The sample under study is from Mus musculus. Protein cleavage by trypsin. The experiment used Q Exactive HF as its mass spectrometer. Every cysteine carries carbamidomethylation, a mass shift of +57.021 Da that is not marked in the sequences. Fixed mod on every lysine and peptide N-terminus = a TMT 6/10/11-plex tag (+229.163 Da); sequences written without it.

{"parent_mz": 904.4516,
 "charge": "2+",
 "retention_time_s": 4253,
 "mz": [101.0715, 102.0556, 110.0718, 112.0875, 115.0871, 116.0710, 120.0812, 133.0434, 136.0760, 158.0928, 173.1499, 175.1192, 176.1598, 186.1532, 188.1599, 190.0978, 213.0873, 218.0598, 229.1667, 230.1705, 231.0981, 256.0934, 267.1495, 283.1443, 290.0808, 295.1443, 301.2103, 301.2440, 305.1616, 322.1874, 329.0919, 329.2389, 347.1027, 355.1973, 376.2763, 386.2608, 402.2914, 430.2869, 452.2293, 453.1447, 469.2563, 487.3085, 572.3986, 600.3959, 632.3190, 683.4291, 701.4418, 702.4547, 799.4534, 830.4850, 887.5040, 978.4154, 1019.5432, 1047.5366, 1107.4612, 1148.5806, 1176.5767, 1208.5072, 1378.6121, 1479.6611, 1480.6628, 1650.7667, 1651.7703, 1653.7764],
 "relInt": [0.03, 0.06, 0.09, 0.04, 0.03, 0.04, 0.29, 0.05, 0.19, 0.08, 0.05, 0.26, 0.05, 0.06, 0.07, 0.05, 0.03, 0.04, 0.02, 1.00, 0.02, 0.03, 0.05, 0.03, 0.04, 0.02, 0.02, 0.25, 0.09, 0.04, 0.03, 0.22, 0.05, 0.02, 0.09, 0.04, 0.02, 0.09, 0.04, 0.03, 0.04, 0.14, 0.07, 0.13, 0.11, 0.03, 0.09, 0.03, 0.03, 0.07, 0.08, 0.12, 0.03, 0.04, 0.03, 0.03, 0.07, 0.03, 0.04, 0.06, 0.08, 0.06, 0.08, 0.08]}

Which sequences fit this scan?
VTGLTEGCEYFFR
Confidence: 0.99

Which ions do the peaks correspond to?
imm(E) (102.0556), imm(R-NH3) (112.0875), imm(F) (120.0812), imm(C(cam)) (133.0434), imm(Y) (136.0760), y1-NH3 (158.0928), y1 (175.1192), internal TE-H2O (213.0873), internal GC (218.0598), tag ion (230.1705), internal TE (231.0981), internal FF-CO (267.1495), internal CE (290.0808), internal FF (295.1443), a1 (301.2440), y2-NH3 (305.1616), y2 (322.1874), internal EGC-H2O (329.0919), b1 (329.2389), internal EGC (347.1027), a2 (402.2914), b2 (430.2869), y3-NH3 (452.2293), internal CEY (453.1447), y3 (469.2563), b3 (487.3085), a4 (572.3986), b4 (600.3959), y4 (632.3190), b5-H2O (683.4291), b5 (701.4418), b6 (830.4850), b7 (887.5040), y7 (978.4154), a8 (1019.5432), b8 (1047.5366), y8 (1107.4612), a9 (1148.5806), b9 (1176.5767), y9 (1208.5072), y11 (1378.6121), y12 (1479.6611), y12 M+1 (1480.6628)

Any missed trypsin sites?
Zero missed sites.